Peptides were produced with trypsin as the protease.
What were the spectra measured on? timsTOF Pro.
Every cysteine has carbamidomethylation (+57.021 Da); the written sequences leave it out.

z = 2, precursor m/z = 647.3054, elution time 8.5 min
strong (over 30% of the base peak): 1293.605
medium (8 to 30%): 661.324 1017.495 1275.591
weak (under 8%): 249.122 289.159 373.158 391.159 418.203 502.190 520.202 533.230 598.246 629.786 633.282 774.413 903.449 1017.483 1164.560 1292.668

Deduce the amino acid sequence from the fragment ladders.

From precursor m/z 647.3054 and charge 2+, the neutral mass comes to 1292.596 Da.

From the C-terminus, the y series, with water plus one proton (19.018) as its origin:
y2 289.159: +270.141 = a gap that could be N + R
y3 418.203: +129.044 = E
y4 533.230: +115.027 = D
y5 661.324: +128.094 = K
y6 774.413: +113.089 = L/I
y7 903.449: +129.036 = E
y8 1017.495: +114.046 = N
y9 1164.560: +147.065 = F
Beyond the last y ion, up to the whole peptide (MH+): 129.04 = E

b-ion ladder, read starting at the N-terminus, from a single proton (1.007):
b(n) 391.159: +390.152 = an unresolved gap
b(n) 520.202: +129.043 = E
b(n) 633.282: +113.080 = L/I

Putting the steps together: EFNELKDE<gap 270.141>. This is not a full sequence. Each L may be isoleucine.

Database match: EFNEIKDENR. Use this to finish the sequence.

- NR: calculated 270.144, observed 270.141
Total: 1292.600 Da calculated, 1292.596 Da from the precursor.

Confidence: almost certain
Fragment ions:
a2: 249.122
y2: 289.159
b3: 391.159
y3: 418.203
b4-H2O: 502.190
b4: 520.202
y4: 533.230
b5: 633.282
y5: 661.324
y6: 774.413
y7: 903.449
y8: 1017.495
y9: 1164.560
p: 1293.605